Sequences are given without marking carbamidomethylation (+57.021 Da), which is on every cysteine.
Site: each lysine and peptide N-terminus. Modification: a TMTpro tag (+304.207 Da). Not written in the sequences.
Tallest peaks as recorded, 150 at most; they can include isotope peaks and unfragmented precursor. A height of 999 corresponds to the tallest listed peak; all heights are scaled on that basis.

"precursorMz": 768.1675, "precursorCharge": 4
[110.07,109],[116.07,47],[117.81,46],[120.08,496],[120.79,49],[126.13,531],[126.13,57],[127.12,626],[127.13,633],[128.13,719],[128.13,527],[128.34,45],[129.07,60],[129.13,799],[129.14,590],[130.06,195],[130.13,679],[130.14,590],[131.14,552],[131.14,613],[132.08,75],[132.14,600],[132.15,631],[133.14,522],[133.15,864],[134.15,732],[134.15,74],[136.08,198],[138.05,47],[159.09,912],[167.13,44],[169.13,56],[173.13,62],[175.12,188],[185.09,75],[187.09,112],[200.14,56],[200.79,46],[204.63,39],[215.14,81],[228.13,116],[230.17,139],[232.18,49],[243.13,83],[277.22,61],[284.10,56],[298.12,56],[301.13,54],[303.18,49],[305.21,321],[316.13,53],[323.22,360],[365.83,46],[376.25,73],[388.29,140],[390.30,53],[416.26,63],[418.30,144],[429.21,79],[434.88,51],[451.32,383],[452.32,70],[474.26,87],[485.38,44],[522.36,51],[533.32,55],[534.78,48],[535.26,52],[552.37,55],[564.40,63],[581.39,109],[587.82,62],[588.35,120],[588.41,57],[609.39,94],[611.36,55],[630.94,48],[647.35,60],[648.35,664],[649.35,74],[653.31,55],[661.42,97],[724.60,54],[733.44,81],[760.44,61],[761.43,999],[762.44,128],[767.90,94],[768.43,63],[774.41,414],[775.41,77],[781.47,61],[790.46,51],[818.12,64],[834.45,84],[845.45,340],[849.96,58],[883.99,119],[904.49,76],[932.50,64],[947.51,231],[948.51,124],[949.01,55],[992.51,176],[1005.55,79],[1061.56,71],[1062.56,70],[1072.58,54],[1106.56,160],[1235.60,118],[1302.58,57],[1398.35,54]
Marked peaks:
120.08: imm(F)
126.13: reporter ion
126.13: reporter ion
127.12: reporter ion
127.13: reporter ion
128.13: reporter ion
128.13: reporter ion
129.07: internal AG
129.13: reporter ion
129.14: reporter ion
130.13: reporter ion
130.14: reporter ion
131.14: reporter ion
131.14: reporter ion
132.14: reporter ion
132.15: reporter ion
133.14: reporter ion
133.15: reporter ion
134.15: reporter ion
134.15: reporter ion
159.09: imm(W)
175.12: y1
200.14: internal NL-28
215.14: internal TL
228.13: internal NL
243.13: internal LE
301.13: internal WN
303.18: y2
305.21: cleaved tag
390.30: a1
416.26: y3
418.30: b1
533.32: b2
588.35: y5
648.35: b3
649.35: b3 iso1
661.42: internal EVK
733.44: a4
761.43: b4
762.44: b4 iso1
774.41: y7
775.41: y7 iso1
790.46: internal EVKE
834.45: y12(2+)
845.45: y8
883.99: y13(2+)
947.51: b5
948.51: b5 iso1
992.51: y9
1061.56: b6
1062.56: b6 iso1
1106.56: y10
1235.60: y11
Best match: IDDIWNLEVKENFAGEATLQR
ID confidence: 99%
Mods: only the fixed ones; Formula: C125[13C]14H219N31[15N]4O42; Monoisotopic mass: 3068.6428 Da; Matched intensity: 79%; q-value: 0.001; Species: Homo sapiens; Order not fixed by the main ion series: L7-E8, G15-E16, A17-T18

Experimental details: Organism of origin: Homo sapiens. Protein digestion was performed with trypsin. The mass spectrometer used was Orbitrap Exploris 480, with HCD as the fragmentation method.